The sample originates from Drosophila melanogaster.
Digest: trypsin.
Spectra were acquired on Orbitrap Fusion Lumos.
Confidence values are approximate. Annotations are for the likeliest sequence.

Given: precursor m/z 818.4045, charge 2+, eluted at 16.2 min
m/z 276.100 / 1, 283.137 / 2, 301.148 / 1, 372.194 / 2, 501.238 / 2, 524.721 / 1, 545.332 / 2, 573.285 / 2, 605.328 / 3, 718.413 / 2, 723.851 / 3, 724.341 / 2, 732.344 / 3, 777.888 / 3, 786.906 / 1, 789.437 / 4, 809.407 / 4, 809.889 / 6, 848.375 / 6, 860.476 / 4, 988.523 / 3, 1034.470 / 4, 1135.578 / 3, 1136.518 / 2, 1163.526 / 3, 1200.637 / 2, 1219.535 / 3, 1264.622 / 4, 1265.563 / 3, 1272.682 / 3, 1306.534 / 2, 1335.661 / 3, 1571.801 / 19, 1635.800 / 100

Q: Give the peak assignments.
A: 1635.800 is parent; 809.889 is parent-NH3^2; 789.437 is y7; 809.407 is parent-H2O^2; 860.476 is y8; 1264.622 is y11; 723.851 is y13-NH3^2; 605.328 is y5; 1135.578 is y10; 988.523 is y9; 1335.661 is y12; 718.413 is y6; 501.238 is b5; 283.137 is b3-H2O; 372.194 is b4; 301.148 is b3

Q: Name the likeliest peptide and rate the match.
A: ATQAEM(ox)QAALESNKK (99%)